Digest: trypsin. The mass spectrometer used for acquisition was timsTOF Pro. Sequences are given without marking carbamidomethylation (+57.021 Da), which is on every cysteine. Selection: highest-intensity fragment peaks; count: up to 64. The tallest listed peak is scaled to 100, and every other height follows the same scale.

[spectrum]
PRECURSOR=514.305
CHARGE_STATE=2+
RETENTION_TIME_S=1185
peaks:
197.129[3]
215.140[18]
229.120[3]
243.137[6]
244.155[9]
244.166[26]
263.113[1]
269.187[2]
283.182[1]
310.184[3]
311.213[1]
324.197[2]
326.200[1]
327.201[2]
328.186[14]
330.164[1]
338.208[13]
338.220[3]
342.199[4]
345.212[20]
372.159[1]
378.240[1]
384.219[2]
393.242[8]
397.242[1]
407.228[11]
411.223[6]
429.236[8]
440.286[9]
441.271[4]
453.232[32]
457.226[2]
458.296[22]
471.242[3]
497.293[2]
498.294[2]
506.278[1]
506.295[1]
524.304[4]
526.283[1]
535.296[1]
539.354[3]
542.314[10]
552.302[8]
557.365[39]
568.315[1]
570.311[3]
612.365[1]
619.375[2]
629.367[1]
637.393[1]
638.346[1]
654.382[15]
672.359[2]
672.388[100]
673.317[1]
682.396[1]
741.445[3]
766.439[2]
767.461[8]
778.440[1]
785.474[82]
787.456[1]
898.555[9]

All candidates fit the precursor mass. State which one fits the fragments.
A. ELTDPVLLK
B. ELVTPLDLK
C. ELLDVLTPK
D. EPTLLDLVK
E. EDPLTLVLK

Option: C; peptide: ELLDVLTPK.

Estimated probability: 99%
Matched peaks: y(2) 244.166 | y(3) 345.212 | y(4) 458.296 | y(5) 557.365 | y(6) 672.388 | y(7) 785.474 | y(7)^2 393.242 | y(8) 898.555 | b(2) 243.137 | b(4) 471.242 | b(5) 570.311 | y(3)-H2O 327.201 | y(3)-NH3 328.186 | y(4)-H2O 440.286 | y(4)-NH3 441.271 | y(5)-H2O 539.354 | y(6)-H2O 654.382 | y(7)-H2O 767.461 | b(3)-H2O 338.208 | b(4)-H2O 453.232 | b(5)-H2O 552.302 | b(7)-H2O 766.439 | a(2) 215.140 | a(5) 542.314 | int. LD 229.120 | int. LLD 342.199 | int. DVLT 429.236